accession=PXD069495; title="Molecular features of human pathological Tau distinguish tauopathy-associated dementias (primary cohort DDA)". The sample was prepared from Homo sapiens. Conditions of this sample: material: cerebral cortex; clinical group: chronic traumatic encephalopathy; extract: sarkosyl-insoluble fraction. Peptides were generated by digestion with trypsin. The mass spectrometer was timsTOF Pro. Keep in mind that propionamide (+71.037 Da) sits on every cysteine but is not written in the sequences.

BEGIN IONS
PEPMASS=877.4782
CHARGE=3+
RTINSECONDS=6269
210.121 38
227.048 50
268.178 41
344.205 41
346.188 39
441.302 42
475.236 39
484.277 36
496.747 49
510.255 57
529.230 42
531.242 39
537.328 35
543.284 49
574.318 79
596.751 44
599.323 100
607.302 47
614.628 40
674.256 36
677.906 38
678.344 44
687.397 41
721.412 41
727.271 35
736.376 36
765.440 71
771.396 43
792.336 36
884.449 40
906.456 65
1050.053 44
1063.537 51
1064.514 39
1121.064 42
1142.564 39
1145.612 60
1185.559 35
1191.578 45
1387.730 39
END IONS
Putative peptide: MIILPLVVCSLVSGAASLDASCLGR (toss-up, 60%) / other (toss-up, 40%)
Measured neutral mass: 2629.413 Da
Explained peaks: 496.75 -> y9++ | 1063.54 -> y10+ | 1191.58 -> y12+